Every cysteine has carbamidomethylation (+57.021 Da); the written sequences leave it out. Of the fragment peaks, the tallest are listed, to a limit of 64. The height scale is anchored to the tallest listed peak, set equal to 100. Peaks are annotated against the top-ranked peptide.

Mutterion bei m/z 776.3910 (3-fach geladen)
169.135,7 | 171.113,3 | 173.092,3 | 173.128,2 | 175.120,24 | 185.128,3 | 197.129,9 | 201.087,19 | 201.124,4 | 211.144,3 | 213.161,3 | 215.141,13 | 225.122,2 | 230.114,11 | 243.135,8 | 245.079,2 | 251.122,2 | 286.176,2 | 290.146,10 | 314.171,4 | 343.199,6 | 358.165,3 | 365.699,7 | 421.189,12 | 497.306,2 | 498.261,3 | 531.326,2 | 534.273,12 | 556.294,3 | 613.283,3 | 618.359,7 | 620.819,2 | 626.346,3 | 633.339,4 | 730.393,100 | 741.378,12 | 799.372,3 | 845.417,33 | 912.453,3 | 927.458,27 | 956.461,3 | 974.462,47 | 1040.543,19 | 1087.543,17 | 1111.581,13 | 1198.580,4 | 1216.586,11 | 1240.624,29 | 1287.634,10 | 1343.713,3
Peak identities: 175.12 -> y1, 290.15 -> y2, 421.19 -> y3, 534.27 -> y4, 633.34 -> y5, 730.39 -> y6, 365.70 -> y6++, 845.42 -> y7, 974.46 -> y8, 1087.54 -> y9, 1216.59 -> y10, 1287.63 -> y11, 497.31 -> b5, 626.35 -> b6, 741.38 -> b7, 927.46 -> b8, 1040.54 -> b9, 1111.58 -> b10, 556.29 -> b10++, 1240.62 -> b11, 620.82 -> b11++, 956.46 -> y8-H2O, 1198.58 -> y10-H2O, 169.14 -> PV-CO internal, 173.09 -> AT internal, 173.13 -> TV-CO internal, 185.13 -> LA internal, 197.13 -> PV internal, 201.09 -> AE internal, 201.12 -> TV internal, 213.16 -> VL internal, 215.14 -> EI-CO internal, 225.12 -> EI-H2O internal, 243.14 -> EI internal, 245.08 -> ED internal, 314.17 -> LAE internal, 613.28 -> PATVED internal
Best match: KPATVEDWLAEIEDPVLMDR, very strong, 99%
Theoretical neutral mass: 2326.1515 Da | Precursor mass error: -0.1 ppm | Cleavages seen: 15 of 19 | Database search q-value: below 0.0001 | From protein: Sulfotransferase (Pden_2009, A1B3K7) | Species: Paracoccus denitrificans

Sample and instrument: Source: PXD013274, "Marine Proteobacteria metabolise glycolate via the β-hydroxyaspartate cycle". Origin (species): Paracoccus denitrificans PD1222. Experimental condition: strain: PD1222; material: cells; time: mid-exponential phase; extract: SDS lysate, tryptic peptides (SP3). Digestion protease: trypsin. MS used: Q Exactive.